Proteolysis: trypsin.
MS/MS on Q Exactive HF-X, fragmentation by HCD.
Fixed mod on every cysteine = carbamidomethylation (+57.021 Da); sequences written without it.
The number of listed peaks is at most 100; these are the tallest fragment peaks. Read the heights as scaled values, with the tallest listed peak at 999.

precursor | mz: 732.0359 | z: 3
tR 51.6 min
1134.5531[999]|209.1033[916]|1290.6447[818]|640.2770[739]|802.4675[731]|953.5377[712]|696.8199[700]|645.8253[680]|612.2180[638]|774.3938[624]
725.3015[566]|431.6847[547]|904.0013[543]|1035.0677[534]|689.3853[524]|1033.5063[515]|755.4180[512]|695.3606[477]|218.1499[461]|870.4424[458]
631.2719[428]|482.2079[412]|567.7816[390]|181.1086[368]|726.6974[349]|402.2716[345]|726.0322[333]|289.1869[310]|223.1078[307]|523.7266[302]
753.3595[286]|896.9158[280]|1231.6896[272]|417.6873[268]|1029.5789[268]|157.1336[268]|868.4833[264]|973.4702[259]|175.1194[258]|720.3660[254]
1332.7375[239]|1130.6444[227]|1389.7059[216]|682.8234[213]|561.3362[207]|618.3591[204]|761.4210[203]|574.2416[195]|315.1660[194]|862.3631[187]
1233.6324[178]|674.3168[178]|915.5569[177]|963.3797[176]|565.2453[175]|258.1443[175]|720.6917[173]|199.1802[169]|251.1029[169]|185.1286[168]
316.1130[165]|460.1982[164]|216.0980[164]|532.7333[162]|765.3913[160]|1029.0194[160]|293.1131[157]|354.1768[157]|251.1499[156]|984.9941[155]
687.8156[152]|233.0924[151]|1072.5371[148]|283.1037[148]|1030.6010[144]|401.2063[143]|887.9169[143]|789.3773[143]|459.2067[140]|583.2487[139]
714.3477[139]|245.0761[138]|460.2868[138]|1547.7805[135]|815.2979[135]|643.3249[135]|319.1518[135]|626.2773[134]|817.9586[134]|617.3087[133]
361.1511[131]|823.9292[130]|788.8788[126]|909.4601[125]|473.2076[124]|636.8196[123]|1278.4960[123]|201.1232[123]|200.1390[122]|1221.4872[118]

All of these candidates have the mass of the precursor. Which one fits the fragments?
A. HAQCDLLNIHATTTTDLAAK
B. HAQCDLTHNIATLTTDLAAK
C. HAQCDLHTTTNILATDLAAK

Which one? C, HAQCDLHTTTNILATDLAAK. Matched fragment ions of the b and y series: 9 for A, 11 for B and 22 for C.

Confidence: 99%
Peak assignments: 218.1499: y2, 289.1869: y3, 402.2716: y4, 689.3853: y7, 802.4675: y8, 915.5569: y9, 1130.6444: y11, 1231.6896: y12, 1332.7375: y13, 1029.0194: y19 2+, 209.1033: b2, 612.2180: b5, 725.3015: b6, 862.3631: b7, 431.6847: b7 2+, 482.2079: b8 2+, 532.7333: b9 2+, 640.2770: b11 2+, 696.8199: b12 2+, 753.3595: b13 2+, 788.8788: b14 2+, 896.9158: b16 2+, 200.1390: y2-H2O, 201.1232: y2-NH3, 984.9941: y18-NH3 2+, 319.1518: b3-H2O, 473.2076: b8-H2O 2+, 523.7266: b9-H2O 2+, 631.2719: b11-H2O 2+, 687.8156: b12-H2O 2+, 887.9169: b16-H2O 2+, 181.1086: a2, 726.0322: prec-H2O 3+, 157.1336: internal LA-CO, 185.1286: internal LA, 216.0980: internal TN, 251.1499: internal LH, 401.2063: internal LATD, 789.3773: b14 2+ 13C
Likely co-fragmented peptide: YSQGNVSAVGVTYDGHTALTR [z=3] - 175.1194: y1, 251.1029: b2, 460.2868: y4, 561.3362: y5, 755.4180: y7, 870.4424: y8, 1033.5063: y9, 1134.5531: y10, 1290.6447: y12, 1389.7059: y13, 1547.7805: y15